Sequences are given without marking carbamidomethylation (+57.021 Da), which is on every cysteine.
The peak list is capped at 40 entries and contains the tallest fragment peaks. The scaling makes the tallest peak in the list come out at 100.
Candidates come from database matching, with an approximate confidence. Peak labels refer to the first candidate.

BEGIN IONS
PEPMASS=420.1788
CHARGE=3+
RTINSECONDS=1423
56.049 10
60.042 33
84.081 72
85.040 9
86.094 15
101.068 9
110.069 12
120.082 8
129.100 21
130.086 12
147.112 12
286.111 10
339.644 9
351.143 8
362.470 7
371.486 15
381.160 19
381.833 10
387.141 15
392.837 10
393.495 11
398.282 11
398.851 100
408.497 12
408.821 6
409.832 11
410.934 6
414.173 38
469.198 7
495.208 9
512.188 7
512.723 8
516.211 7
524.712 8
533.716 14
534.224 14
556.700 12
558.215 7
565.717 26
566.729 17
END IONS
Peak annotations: none
Peptide call: unidentified
Precursor neutral mass: 1257.515 Da

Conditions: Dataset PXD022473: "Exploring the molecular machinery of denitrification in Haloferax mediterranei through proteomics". The sample analysed here came from Haloferax mediterranei ATCC 33500. Sample conditions: strain: R-4 (ATCC 33500); material: membrane fraction (detergent micelles); genotype: wild type; treatment: anaerobic with 50 mM nitrate (denitrifying); time: 6 days anaerobic incubation; medium: 20% salt water with 0.5% yeast extract; extract: Triton X-100 solubilised membrane proteins; method: reversed-phase peptide LC, positive ESI QTOF, Auto MS/MS. Digestion of the proteins employed trypsin. Fragmentation type: CID.